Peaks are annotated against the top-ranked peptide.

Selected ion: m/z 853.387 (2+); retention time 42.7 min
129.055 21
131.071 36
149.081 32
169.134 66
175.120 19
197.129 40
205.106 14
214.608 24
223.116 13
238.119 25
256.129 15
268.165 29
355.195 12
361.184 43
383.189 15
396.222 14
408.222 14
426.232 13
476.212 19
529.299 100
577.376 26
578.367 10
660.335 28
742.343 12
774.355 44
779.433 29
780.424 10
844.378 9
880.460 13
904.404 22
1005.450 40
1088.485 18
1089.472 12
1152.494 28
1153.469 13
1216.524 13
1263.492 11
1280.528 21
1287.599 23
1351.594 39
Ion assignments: y1+ 175.120, y3+ 361.184, y4+ 476.212, y6+ 660.335, y8+ 904.404, y9+ 1005.450, y10+ 1152.494, y11+ 1280.528, y12+ 1351.594, y14++ 774.355, b3+ 256.129, b4+ 355.195, b5+ 426.232, y10-CH4SO+ 1088.485, y11-NH3+ 1263.492, b3-H2O+ 238.119, b5-H2O+ 408.222, precursor-H2O++ 844.378, int. PV-CO 169.134, int. PV 197.129, int. PVA 268.165, int. PVAQ 396.222
Peptide call: GTPVAQM[Oxidation]TEDAIDGER
Assignment confidence: 0.99
Modified residues: oxidation on M7 | Molecular formula: C68H112N20O29S | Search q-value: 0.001 | Protein match: Complement C3 (C3, Q2UVX4) | Neutral mass: 1704.759 Da | Order not fixed by the main ion series: G1-T2, E9-D10, A11-I12, G14-E15

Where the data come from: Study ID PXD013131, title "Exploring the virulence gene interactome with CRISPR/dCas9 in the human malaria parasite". Biological source: Plasmodium falciparum 3D7. Recorded for this sample: strain: 3D7. The peptides result from digestion with trypsin. The fragmentation method was HCD, and the measurements were made on Q Exactive HF-X.